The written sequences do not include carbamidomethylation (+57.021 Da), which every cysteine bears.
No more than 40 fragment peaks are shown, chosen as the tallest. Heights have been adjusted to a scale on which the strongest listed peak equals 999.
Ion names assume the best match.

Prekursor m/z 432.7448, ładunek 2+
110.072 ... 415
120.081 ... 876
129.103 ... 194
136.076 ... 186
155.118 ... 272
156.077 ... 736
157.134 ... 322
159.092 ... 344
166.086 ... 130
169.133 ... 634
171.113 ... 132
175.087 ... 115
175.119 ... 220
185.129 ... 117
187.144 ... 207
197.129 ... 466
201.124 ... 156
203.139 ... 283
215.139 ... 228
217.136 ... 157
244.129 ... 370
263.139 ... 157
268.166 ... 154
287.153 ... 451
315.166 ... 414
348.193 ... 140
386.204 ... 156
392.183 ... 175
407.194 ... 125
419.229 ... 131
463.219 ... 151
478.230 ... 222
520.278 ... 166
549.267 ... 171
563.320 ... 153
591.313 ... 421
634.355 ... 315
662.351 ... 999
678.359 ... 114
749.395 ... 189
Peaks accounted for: 203.139 (y2 +IA), 244.129 (b2 +KD), 407.194 (b3 +Y), 520.278 (b4 +L), 591.313 (b5 +A), 662.351 (b6 +A), 185.129 (y2-H2O), 287.153 (b5-H2O^2), 563.320 (a5), 634.355 (a6), 348.193 (internal-YLA), 392.183 (internal-DYL), 419.229 (internal-YLAA), 463.219 (internal-DYLA), 136.076 (immonium Y)
Hits:
* KDYLAAIA (high)
Chemical formula: C40H65N9O12 | Precursor mass error: -0.3 ppm | Explained intensity: 37% | Bonds covered: 5 of 7 | Source protein: Proteasome subunit alpha type-2 (PSMA2, P25787) | Protein positions: 227-234 | Neutral mass: 863.475 Da | Termini: one end was not made by the enzyme

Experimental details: Sample organism: Homo sapiens. The sample: material: sputum. Proteolysis was carried out with trypsin. The peptides were measured on Q Exactive HF.